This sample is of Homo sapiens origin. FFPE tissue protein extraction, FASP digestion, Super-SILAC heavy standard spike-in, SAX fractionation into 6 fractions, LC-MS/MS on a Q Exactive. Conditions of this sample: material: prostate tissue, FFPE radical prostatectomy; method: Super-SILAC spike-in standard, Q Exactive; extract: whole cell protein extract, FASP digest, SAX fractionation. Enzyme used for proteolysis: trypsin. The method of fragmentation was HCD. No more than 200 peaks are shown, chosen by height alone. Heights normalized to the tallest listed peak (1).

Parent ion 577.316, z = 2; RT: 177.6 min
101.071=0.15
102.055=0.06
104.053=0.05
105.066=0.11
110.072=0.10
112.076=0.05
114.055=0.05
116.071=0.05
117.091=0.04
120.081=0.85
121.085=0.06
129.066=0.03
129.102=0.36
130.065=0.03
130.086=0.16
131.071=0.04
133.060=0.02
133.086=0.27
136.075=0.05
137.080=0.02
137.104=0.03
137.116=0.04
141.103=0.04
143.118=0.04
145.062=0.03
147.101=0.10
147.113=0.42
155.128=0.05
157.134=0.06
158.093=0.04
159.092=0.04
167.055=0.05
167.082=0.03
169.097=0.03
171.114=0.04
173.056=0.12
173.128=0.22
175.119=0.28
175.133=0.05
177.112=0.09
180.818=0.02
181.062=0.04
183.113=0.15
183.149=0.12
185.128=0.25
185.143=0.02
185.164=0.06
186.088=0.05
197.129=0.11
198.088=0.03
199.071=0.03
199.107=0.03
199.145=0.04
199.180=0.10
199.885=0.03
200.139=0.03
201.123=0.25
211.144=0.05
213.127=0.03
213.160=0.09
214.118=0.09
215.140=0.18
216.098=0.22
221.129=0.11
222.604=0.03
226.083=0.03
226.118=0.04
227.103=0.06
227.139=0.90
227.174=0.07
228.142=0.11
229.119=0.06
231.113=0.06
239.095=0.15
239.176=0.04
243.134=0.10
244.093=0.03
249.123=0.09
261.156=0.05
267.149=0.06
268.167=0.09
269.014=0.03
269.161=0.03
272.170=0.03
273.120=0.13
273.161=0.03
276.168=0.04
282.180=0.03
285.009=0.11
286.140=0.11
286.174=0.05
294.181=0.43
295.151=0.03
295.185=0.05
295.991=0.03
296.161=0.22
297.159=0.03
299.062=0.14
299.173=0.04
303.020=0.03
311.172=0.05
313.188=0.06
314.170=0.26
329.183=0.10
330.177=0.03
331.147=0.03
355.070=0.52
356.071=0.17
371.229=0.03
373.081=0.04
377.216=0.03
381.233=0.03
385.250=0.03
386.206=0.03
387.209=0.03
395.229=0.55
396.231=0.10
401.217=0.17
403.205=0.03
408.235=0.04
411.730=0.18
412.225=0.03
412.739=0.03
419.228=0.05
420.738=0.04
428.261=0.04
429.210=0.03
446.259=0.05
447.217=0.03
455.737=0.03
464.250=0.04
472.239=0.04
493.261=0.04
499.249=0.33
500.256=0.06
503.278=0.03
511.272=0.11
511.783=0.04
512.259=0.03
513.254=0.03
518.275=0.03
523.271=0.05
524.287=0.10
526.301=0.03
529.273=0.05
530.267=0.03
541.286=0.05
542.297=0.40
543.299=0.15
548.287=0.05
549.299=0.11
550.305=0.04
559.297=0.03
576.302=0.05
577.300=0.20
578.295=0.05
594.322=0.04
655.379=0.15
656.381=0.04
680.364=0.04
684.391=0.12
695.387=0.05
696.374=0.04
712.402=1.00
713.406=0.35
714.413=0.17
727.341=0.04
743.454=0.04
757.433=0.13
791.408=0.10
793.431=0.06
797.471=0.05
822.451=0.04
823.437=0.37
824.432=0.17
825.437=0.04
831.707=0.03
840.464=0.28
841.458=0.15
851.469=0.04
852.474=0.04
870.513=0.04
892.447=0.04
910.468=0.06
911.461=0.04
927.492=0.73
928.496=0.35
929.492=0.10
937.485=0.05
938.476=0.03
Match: (+42.01)-ALSQGLFTFK (99%)
Formula: C55H84N12O15; Calculated mass: 1152.6179 Da; Matched intensity: 58%; Bond coverage: 9 of 9; Protein match: Zinc finger protein 677 (ZNF677, Q86XU0); Residues the ladder does not order: none
Assigned peaks:
* 712.402 = y6
* 227.139 = b2
* 120.081 = immonium F
* 927.492 = y8
* 395.229 = y3
* 294.181 = y2
* 147.113 = y1
* 542.297 = y4
* 823.437 = y7-17
* 129.102 = y1-18
* 713.406 = y6 isotope
* 928.496 = y8 isotope
* 499.249 = b5
* 840.464 = y7
* 314.170 = b3
* 201.123 = int. LS
* 173.128 = int. LS-28
* 216.098 = int. SQ
* 296.161 = b3-18
* 411.730 = y7-18^2+
* 714.413 = y6 2nd isotope
* 130.086 = y1-17
* 101.071 = immonium Q
* 183.113 = int. LS-18
* 543.299 = y4 isotope
* 655.379 = y5
* 273.120 = int. SQG
* 221.129 = int. FT-28
* 228.142 = b2 isotope
* 929.492 = y8 2nd isotope
* 329.183 = int. LSQ
* 396.231 = y3 isotope
* 524.287 = y4-18
* 249.123 = int. FT
* 121.085 = immonium F isotope
* 910.468 = y8-17
* 231.113 = int. FT-18
* 500.256 = b5 isotope
* 311.172 = int. LSQ-18
* 295.185 = y2 isotope
* 419.228 = int. GLFT
* 114.055 = b1
* 286.174 = a3
* 186.088 = int. QG
* 276.168 = y2-18
* 464.250 = y8^2+
* 299.173 = int. QGL
* 199.145 = a2
* 158.093 = int. QG-28
* 594.322 = b6-18
* 511.783 = y9-18^2+
* 420.738 = y7^2+
* 171.114 = int. GL
* 143.118 = int. GL-28
* 656.381 = y5 isotope
* 822.451 = y7-18
* 412.225 = y7-17^2+
* 386.206 = int. LSQG
* 198.088 = int. SQ-18
* 455.737 = y8-17^2+
* 377.216 = y3-18